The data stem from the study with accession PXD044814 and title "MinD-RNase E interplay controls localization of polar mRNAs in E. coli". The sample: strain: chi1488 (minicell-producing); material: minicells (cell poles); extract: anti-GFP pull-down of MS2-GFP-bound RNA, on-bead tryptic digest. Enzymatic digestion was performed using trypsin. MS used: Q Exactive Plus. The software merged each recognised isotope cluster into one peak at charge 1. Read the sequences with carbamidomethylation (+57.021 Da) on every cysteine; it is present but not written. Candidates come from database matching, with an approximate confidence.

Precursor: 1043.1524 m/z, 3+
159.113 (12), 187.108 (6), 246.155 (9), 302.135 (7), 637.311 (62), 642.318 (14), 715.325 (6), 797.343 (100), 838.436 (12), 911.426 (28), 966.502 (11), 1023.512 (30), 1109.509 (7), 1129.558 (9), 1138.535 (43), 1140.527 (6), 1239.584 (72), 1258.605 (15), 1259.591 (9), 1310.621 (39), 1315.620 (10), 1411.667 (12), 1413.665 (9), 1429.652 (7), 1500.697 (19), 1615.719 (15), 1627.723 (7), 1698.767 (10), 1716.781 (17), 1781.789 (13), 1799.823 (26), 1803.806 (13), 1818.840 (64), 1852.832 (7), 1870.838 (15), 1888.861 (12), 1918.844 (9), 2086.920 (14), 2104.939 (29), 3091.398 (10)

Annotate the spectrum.
| m/z | ion |
|---|---|
| 246.155 | y2 |
| 637.311 | y5 |
| 797.343 | y6 |
| 1023.512 | y8 |
| 1138.535 | y9 |
| 1239.584 | y10 |
| 1310.621 | y11 |
| 1411.667 | y12 |
| 1627.723 | y14 |
| 1698.767 | y15 |
| 1413.665 | y26++ |
| 187.108 | b2 |
| 302.135 | b3 |
| 642.318 | b6 |
| 838.436 | b8 |
| 966.502 | b9 |
| 1129.558 | b10 |
| 1258.605 | b11 |
| 1315.620 | b12 |
| 1429.652 | b14 |
| 1500.697 | b15 |
| 1615.719 | b16 |
| 1716.781 | b17 |
| 1888.861 | b19 |
| 2104.939 | b21 |
| 1109.509 | b22++ |
| 1852.832 | y18-NH3 |
| 1799.823 | b18-H2O |
| 1870.838 | b19-H2O |
| 2086.920 | b21-H2O |
| 159.113 | a2 |

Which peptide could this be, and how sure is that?
SVDPSRPVQYEGGGADTTATDIICPMYAR, probability 0.99